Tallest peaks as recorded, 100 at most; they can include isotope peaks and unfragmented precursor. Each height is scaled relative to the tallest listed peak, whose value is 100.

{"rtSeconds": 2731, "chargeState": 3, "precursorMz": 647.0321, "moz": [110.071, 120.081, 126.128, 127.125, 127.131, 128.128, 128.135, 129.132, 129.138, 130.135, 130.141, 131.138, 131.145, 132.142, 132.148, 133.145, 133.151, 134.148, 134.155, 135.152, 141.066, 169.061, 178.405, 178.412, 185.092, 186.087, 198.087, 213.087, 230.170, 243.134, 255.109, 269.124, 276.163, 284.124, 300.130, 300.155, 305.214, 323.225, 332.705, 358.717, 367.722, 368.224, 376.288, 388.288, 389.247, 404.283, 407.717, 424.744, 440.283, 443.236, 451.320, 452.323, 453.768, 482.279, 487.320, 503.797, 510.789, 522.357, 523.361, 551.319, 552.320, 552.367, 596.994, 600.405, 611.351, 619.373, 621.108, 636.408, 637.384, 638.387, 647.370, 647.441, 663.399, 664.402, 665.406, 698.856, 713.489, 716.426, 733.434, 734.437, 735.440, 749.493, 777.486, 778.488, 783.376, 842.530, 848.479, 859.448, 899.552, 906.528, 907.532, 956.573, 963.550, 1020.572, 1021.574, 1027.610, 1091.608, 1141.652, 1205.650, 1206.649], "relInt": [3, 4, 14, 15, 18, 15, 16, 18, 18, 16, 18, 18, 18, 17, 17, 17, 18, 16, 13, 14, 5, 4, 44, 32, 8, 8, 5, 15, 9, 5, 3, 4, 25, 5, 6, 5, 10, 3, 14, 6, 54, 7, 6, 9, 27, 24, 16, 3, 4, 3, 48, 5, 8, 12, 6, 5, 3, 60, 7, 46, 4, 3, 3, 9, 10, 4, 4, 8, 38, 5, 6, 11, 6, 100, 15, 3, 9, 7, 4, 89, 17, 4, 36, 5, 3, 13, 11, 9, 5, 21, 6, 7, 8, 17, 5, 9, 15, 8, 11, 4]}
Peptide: [TMTpro]-VM[Oxidation]LLEGGANPDAK[TMTpro] - very high
Mods: a TMTpro tag on the N-terminus, oxidation on M2 and a TMTpro tag on K13
Precursor mass error: +0.2 ppm
Share of listed intensity explained: 78%
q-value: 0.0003
Organism: Homo sapiens
Residues the ladder does not order: none
Matched peaks:
y1+ 451.320
y2+ 522.357
y3+ 637.384
y4+ 734.437
y4++ 367.722
y5+ 848.479
y5++ 424.744
b1+ 404.283
b2+ 551.319
b3+ 664.402
b4+ 777.486
b5+ 906.528
b6+ 963.550
b7+ 1020.572
b8+ 1091.608
b9+ 1205.650
y3-H2O+ 619.373
y4-H2O+ 716.426
y4-H2O++ 358.717
b2-CH4SO+ 487.320
b3-CH4SO+ 600.405
b4-CH4SO+ 713.489
b5-CH4SO+ 842.530
b6-CH4SO+ 899.552
b7-CH4SO+ 956.573
b8-CH4SO+ 1027.610
b9-CH4SO+ 1141.652
a1+ 376.288
a3+ 636.408
a4+ 749.493
int PD-CO 185.092
int AN 186.087
int PD 213.087
int LE 243.134
int PDA 284.124
int GGAN 300.130
int LEG 300.155
whole tag 305.214
reporter ion 126.128
reporter ion 127.125
reporter ion 127.131
reporter ion 128.128
reporter ion 128.135
reporter ion 129.132
reporter ion 129.138
reporter ion 130.135
reporter ion 130.141
reporter ion 131.138
reporter ion 131.145
reporter ion 132.142
reporter ion 132.148
reporter ion 133.145
reporter ion 133.151
reporter ion 134.148
reporter ion 134.155
reporter ion 135.152
y4++ isotope 368.224
y1+ isotope 452.323
y2+ isotope 523.361
b2+ isotope 552.320
y3+ isotope 638.387
b3+ isotope 665.406
y4+ isotope 735.440
b4+ isotope 778.488
b5+ isotope 907.532
b7+ isotope 1021.574
b9+ isotope 1206.649

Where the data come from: Origin (species): Homo sapiens. Conditions of this sample: strain: HCT116; material: cell lysate; extract: soluble fraction after 48-58 °C heat gradient; multiplexed treatments: water control, O-acetyl-ADP-ribose, ADP-ribose, nicotinamide, NAD, AMP (1 mM each). Protein digestion was performed with trypsin. Recorded with HCD fragmentation (instrument: Orbitrap Fusion Lumos).